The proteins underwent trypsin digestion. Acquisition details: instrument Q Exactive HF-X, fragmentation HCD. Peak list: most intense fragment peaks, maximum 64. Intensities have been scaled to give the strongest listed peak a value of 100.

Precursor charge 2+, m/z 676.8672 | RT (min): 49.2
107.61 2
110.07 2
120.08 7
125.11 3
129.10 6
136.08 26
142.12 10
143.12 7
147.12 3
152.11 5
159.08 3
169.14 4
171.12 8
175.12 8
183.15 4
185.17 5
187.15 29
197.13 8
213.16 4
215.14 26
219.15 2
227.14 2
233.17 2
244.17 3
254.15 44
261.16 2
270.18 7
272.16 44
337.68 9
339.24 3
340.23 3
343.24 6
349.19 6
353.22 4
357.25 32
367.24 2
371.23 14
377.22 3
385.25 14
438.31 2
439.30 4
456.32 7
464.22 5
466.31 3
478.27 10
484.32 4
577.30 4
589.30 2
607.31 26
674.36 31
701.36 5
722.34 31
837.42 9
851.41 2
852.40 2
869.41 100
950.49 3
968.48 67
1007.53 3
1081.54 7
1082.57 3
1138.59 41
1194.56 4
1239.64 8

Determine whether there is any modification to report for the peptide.
The answer is no.

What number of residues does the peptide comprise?
Its length is 12 residues.

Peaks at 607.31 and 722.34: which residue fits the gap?
The match is aspartate (D): gap 115.03, residue mass 115.03.

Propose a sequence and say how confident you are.
LTGLVFDETTTR (confident)

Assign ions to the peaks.
120.08 -> imm. F, 143.12 -> internal-GL-CO, 159.08 -> internal-TG, 171.12 -> internal-GL, 175.12 -> y1+, 185.17 -> internal-LV-CO, 187.15 -> a2+, 197.13 -> b2-H2O+, 213.16 -> internal-LV, 215.14 -> b2+, 244.17 -> a3+, 254.15 -> b3-H2O+, 270.18 -> internal-GLV, 272.16 -> b3+, 357.25 -> a4+, 367.24 -> b4-H2O+, 371.23 -> internal-TGLV, 377.22 -> y3+, 385.25 -> b4+, 456.32 -> a5+, 466.31 -> b5-H2O+, 478.27 -> y4+, 484.32 -> b5+, 589.30 -> y5-H2O+, 607.31 -> y5+, 722.34 -> y6+, 851.41 -> y7-H2O+, 869.41 -> y7+, 968.48 -> y8+, 1138.59 -> y10+, 1239.64 -> y11+
Further peaks fit a co-eluting peptide: KMNPMVYC(cam)GLYPIDSSR, 3+, precursor 677.66. Ions: 349.19 -> y3+, 464.22 -> y4+, 577.30 -> y5+, 674.36 -> y6+, 701.36 -> b6+, 837.42 -> y7+, 1007.53 -> y9+, 1194.56 -> b10+